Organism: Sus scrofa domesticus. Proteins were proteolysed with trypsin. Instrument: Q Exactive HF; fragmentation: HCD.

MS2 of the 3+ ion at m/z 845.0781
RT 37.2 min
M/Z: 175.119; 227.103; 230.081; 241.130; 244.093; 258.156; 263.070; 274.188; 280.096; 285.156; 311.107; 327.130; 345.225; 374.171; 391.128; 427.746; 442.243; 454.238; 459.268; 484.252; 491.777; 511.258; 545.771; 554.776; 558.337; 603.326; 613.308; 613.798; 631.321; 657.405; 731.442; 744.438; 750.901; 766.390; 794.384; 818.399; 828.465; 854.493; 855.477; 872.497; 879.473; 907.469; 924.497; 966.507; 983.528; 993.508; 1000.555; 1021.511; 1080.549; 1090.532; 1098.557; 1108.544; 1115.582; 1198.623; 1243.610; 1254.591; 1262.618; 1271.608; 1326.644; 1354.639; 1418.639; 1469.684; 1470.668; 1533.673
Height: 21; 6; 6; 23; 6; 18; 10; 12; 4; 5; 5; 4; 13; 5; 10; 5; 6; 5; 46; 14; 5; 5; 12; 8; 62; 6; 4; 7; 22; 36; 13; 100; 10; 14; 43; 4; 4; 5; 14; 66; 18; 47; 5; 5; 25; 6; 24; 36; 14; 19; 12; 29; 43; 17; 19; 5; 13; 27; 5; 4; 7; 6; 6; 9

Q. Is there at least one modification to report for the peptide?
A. Yes, record oxidation on M11.

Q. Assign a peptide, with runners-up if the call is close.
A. TRPEFYLNSYM(+15.99)DQQSVVNAVR (prob. 99%)

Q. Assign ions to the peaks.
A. {"744.438": "y7+", "872.497": "y8+", "558.337": "y5+", "907.469": "b7+", "459.268": "y4+", "794.384": "b6+", "1115.582": "y10+", "1021.511": "b8+", "657.405": "y6+", "1108.544": "b9+", "1271.608": "b10+", "983.528": "y9-NH3+", "1000.555": "y9+", "241.130": "b2-NH3+", "631.321": "b5+", "175.119": "y1+", "1243.610": "a10+", "1090.532": "b9-H2O+", "258.156": "b2+", "879.473": "a7+", "1198.623": "y11-CH4SO+", "1080.549": "a9+", "484.252": "b4+", "766.390": "a6+", "855.477": "y8-NH3+", "345.225": "y3+", "1262.618": "y11+", "545.771": "b9-H2O++", "274.188": "y2+", "1098.557": "y10-NH3+", "263.070": "M(+15.99)D internal", "391.128": "M(+15.99)DQ internal", "1533.673": "b12+", "554.776": "b9++", "1418.639": "b11+", "244.093": "DQ internal", "442.243": "y4-NH3+", "227.103": "PE internal", "603.326": "a5+", "374.171": "PEF internal", "491.777": "y9-H2O++", "511.258": "b8++", "854.493": "y8-H2O+", "427.746": "y8-H2O++", "1254.591": "b10-NH3+", "285.156": "VNA internal", "311.107": "YM(+15.99) internal", "454.238": "b7++", "1354.639": "b11-CH4SO+", "613.308": "b5-H2O+"}